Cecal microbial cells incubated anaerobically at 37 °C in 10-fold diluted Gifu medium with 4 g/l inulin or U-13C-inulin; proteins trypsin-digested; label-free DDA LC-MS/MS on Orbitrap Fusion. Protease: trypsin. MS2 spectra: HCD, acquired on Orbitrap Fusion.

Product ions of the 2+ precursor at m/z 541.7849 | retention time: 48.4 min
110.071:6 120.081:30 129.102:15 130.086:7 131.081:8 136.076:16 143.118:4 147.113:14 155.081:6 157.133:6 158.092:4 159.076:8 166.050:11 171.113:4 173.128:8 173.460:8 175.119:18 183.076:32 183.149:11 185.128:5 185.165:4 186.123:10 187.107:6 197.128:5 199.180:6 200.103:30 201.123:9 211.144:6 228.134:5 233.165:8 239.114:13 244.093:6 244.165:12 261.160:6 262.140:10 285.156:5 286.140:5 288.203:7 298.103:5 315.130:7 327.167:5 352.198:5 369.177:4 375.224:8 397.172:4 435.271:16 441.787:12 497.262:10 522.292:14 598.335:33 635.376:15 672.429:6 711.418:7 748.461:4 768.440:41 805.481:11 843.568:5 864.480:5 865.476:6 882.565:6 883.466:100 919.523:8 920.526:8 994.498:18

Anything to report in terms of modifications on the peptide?
Nope.

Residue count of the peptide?
Residue count: 9.

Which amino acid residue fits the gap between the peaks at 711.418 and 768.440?
They sit 57.022 apart, and that matches glycine (G) (residue mass 57.021).

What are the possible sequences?
1) AQDGLYFLR: 99%

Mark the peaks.
y7 883.466 | y6 768.440 | y4 598.335 | b2-NH3 183.076 | b2 200.103 | imm F 120.081 | y8-NH3 994.498 | y1 175.119 | imm Y 136.076 | y3 435.271 | y8-H2O(2+) 497.262 | int FL-CO 233.165 | y2 288.203 | b3 315.130 | y5 711.418 | int FL 261.160 | int QD 244.093 | b3-NH3 298.103 | int DGL 286.140 | int GL 171.113 | int GL-CO 143.118 | y1-NH3 158.092

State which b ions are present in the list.
b2 and b3.

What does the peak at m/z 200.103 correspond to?
At m/z 200.103: b2, corresponding to the first 2 residues (AQ), charge 1+.

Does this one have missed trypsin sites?
No missed cleavages.

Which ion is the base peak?
The peak at m/z 883.466 is y7: the last 7 residues (DGLYFLR), charge 1+.